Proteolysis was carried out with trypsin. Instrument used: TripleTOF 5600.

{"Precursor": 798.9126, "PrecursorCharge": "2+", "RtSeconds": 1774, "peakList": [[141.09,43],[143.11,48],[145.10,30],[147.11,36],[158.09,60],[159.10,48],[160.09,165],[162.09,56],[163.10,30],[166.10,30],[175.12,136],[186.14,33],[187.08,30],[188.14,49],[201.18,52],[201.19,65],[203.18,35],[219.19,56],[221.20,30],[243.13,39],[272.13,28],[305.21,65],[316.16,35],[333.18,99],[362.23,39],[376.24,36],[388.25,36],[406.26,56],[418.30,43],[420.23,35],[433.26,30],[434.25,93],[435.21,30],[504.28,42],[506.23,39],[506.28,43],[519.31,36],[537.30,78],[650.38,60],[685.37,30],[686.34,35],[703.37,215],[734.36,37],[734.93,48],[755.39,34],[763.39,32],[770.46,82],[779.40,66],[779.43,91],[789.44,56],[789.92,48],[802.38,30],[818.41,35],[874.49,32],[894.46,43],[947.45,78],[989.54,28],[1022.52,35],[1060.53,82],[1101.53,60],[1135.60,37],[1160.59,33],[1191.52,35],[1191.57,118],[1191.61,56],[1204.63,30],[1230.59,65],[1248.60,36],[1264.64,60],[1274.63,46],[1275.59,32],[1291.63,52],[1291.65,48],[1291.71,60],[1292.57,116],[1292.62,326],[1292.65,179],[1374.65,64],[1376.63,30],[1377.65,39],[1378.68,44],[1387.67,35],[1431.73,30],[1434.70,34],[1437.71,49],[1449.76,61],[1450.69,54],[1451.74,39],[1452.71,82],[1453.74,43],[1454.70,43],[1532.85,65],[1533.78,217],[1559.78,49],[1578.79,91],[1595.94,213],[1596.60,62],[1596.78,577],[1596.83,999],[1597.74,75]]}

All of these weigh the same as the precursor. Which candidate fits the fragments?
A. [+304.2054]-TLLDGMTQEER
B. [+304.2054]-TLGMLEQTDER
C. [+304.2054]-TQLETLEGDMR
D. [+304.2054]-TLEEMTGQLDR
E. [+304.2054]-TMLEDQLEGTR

Best fit: E
Matching b and y ions: 3 for A, 3 for B, 4 for C, 3 for D and 15 for E.

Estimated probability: 99%
Fragment assignments: 158.09: y1-NH3 | 175.12: y1 | 316.16: y3-NH3 | 333.18: y3 | 406.26: b1 | 537.30: b2 | 650.38: b3 | 685.37: y6-H2O | 686.34: y6-NH3 | 703.37: y6 | 779.43: b4 | 789.92: precursor-H2O²⁺ | 818.41: y7 | 894.46: b5 | 947.45: y8 | 1022.52: b6 | 1060.53: y9 | 1135.60: b7 | 1191.57: y10 | 1264.64: b8 | 1596.83: precursor